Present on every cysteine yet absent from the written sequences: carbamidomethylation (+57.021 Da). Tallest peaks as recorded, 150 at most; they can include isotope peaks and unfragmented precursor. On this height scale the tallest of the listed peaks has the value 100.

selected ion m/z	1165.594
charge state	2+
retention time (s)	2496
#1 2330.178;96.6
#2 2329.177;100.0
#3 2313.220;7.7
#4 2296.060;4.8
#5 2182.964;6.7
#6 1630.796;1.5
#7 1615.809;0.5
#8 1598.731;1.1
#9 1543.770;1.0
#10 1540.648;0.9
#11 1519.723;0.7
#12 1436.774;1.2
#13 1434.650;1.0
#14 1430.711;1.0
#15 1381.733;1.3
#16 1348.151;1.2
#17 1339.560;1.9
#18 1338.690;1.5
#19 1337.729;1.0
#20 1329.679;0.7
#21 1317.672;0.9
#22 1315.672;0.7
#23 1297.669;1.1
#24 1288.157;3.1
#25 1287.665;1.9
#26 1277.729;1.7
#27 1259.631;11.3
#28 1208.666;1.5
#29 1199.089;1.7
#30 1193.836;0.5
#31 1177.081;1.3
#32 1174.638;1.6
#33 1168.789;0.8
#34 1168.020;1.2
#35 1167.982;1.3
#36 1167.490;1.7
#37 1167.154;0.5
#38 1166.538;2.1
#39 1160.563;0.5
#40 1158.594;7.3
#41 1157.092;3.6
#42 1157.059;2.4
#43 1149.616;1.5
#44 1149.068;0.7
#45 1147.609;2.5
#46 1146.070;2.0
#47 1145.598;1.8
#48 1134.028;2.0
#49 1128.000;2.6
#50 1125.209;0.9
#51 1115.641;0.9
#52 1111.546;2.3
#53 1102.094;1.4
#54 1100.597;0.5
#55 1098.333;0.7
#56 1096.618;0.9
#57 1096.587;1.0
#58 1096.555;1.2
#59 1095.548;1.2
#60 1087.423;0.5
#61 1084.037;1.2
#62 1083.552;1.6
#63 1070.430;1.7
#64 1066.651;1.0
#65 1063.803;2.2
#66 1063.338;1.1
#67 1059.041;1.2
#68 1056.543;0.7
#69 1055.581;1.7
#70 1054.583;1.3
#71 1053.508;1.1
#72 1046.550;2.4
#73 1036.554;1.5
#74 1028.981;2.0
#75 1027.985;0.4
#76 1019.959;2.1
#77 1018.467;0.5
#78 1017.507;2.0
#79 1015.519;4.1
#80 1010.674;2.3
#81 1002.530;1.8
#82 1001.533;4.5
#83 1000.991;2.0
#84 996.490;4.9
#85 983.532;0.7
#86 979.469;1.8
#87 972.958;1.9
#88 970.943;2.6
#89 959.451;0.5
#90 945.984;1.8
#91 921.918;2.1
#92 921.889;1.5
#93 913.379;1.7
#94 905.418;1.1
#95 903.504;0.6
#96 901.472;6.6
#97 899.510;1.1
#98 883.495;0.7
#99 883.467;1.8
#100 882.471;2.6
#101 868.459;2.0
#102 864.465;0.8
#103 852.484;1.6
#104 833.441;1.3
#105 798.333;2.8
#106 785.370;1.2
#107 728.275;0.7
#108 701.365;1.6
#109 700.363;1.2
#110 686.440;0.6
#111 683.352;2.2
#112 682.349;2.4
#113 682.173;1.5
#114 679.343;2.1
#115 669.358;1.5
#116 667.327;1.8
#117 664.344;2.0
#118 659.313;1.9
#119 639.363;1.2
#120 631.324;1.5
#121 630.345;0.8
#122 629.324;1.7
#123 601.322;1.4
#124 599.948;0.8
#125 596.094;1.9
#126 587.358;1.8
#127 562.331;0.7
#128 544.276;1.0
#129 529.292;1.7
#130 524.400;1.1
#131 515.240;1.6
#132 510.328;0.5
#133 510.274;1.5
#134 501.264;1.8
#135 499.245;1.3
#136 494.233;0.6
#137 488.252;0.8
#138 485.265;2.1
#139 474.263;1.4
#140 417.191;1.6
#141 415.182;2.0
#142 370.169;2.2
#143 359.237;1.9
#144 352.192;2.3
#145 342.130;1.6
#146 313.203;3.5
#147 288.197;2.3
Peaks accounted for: 288.20 [y2], 359.24 [y3], 474.26 [y4], 510.27 [b5-H2O], 587.36 [y5], 629.32 [b6], 682.35 [b7-H2O], 700.36 [b7], 882.47 [b9-H2O], 883.47 [b9-H2O+i], 901.47 [y8], 983.53 [b10-H2O], 1001.53 [b10], 1002.53 [b10+i], 1015.52 [y9], 1157.09 [precursor-NH3^2], 1287.67 [a13], 1297.67 [b13-H2O], 1315.67 [b13], 1430.71 [y13], 1543.77 [y14], 1598.73 [b16-NH3], 1630.80 [y15], 2330.18 [precursor]
Shortlist:
  SQAQLTASLTAGWNGEQLDALR - 0.90
Modified residues: none
Explained intensity: 32%
Bonds covered: 11 of 21
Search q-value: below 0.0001
Neutral mass: 2329.173 Da
Residues the ladder does not order: S1-T6, A11-W13, G15-Q17, L21-R22

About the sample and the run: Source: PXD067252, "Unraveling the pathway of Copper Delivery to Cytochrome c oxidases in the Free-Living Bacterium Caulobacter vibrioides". The sample originates from Caulobacter vibrioides NA1000. Experimental condition: strain: NA1000; material: whole cells. Cleavage enzyme: trypsin. Mass spectrometer: timsTOF Pro.